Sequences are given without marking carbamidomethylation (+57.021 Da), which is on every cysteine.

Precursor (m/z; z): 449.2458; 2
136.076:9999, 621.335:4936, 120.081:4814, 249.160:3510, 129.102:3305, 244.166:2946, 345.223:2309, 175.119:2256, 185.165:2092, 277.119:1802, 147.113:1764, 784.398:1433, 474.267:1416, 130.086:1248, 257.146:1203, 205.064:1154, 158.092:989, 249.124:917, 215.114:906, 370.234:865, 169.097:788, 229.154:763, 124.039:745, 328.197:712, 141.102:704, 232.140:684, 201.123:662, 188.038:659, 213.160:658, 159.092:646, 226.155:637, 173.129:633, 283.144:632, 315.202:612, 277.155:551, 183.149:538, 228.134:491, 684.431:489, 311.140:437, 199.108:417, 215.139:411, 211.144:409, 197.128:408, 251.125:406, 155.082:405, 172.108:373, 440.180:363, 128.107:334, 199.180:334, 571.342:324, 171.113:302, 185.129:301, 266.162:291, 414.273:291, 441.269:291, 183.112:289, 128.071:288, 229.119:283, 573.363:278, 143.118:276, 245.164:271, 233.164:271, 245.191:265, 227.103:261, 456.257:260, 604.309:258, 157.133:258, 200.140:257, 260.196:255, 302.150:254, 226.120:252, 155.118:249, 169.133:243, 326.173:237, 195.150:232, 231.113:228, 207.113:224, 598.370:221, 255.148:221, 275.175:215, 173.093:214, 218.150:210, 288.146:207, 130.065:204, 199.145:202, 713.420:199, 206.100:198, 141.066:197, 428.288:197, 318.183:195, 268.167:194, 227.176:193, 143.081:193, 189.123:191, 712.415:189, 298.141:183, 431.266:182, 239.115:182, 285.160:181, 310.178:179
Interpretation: LYFEIGR (confidence 0.99)
Precursor error: +1.6 ppm; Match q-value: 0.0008; Source protein: L-threonine aldolase, low-specificity (ltaE, Q73RT0); Residues: 255-261; Taxon: Treponema denticola; Observed mass: 896.477 Da; Order not shown by the fragments: none
Identified fragments:
immonium Y	136.076
y5	621.335
immonium F	120.081
a2	249.160
y3	345.223
y1	175.119
int(FE)	277.119
y6	784.398
y4	474.267
y1-NH3	158.092
int(FE-CO)	249.124
y2-NH3	215.114
y3-NH3	328.197
y2	232.140
int(YF-CO)	283.144
b2	277.155
int(YF)	311.140
int(YFE)	440.180
int(IG)	171.113
int(IG-CO)	143.118
y4-H2O	456.257
y5-NH3	604.309

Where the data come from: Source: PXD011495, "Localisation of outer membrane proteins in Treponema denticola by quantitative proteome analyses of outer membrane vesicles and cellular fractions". The analysed material came from Treponema denticola ATCC 35405. The sample: strain: ATCC 35405. Peptides were produced with trypsin as the protease. Acquisition instrument: Q Exactive.